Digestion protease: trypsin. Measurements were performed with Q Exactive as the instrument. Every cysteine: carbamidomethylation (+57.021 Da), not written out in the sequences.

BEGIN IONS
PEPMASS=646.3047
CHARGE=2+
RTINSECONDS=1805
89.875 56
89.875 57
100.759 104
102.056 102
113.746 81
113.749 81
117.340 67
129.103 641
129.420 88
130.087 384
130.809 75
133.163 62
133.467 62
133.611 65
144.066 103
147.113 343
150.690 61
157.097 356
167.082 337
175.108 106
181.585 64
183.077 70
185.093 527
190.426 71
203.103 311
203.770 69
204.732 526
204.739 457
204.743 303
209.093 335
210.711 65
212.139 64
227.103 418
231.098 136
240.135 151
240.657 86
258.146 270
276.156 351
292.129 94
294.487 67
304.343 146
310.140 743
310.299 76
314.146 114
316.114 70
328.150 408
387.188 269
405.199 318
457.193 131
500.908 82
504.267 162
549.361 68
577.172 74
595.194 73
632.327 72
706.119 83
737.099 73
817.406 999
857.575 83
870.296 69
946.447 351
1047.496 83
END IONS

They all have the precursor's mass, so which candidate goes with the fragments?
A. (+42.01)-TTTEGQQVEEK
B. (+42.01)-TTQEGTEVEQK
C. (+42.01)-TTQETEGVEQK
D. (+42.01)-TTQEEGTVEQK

A. b and y ions that find a matching peak: 9 for A, 4 for B, 3 for C and 3 for D.

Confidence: high, 99%
Identified fragments: imm. E at 102.056, y1-H2O at 129.103, y1-NH3 at 130.087, b1 at 144.066, y1 at 147.113, b2-H2O at 227.103, y2-H2O at 258.146, y2 at 276.156, GQQ internal at 314.146, b3-H2O at 328.150, y3-H2O at 387.188, y3 at 405.199, b4-H2O at 457.193, y4 at 504.267, y5 at 632.327, y7 at 817.406, y8 at 946.447, y9 at 1047.496